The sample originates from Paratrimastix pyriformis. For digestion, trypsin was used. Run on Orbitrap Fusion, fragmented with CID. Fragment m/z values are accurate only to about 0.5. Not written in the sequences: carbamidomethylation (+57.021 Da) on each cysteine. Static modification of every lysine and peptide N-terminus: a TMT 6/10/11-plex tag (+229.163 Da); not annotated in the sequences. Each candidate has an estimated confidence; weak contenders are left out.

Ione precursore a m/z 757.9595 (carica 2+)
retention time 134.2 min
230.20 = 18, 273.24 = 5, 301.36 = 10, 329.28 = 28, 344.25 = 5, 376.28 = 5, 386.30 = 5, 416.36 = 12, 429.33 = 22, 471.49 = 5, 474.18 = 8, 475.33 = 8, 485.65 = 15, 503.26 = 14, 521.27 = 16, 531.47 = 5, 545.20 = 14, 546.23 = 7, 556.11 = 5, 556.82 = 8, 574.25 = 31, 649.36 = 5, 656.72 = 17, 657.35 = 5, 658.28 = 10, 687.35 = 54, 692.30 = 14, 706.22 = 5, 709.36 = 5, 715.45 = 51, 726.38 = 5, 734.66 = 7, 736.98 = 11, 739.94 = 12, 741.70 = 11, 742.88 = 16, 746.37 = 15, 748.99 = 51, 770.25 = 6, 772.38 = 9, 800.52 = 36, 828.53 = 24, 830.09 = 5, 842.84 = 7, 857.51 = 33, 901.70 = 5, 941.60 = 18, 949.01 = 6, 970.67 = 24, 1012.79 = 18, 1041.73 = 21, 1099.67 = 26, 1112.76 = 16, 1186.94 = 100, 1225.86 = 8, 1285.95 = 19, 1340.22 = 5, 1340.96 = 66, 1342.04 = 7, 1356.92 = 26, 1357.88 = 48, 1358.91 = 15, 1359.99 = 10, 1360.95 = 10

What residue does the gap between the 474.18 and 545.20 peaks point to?
Observed difference: 71.02. Matching residue: alanine (A). Residue mass: 71.04.

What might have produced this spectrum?
VSSALLGLAALDR, probability 99%

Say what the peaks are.
273.24 = y_2-NH3, 301.36 = a_1, 329.28 = b_1, 386.30 = y_3-NH3, 416.36 = b_2, 471.49 = y_9++, 474.18 = y_4, 503.26 = b_3, 545.20 = y_5, 546.23 = y_5 M+1, 574.25 = b_4, 658.28 = y_6, 687.35 = b_5, 715.45 = y_7, 748.99 = prec-H2O++, 800.52 = b_6, 828.53 = y_8, 857.51 = b_7, 941.60 = y_9, 970.67 = b_8, 1012.79 = y_10, 1041.73 = b_9, 1099.67 = y_11, 1112.76 = b_10, 1186.94 = y_12, 1225.86 = b_11, 1340.96 = b_12, 1342.04 = b_12 M+1

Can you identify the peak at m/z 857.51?
The peak at m/z 857.51 is the ion b_7, which here means the first 7 residues (VSSALLG), charge 1+.

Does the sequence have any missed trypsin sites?
No site was missed.

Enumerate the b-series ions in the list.
b1, b2, b3, b4, b5, b6, b7, b8, b9, b10, b11 and b12.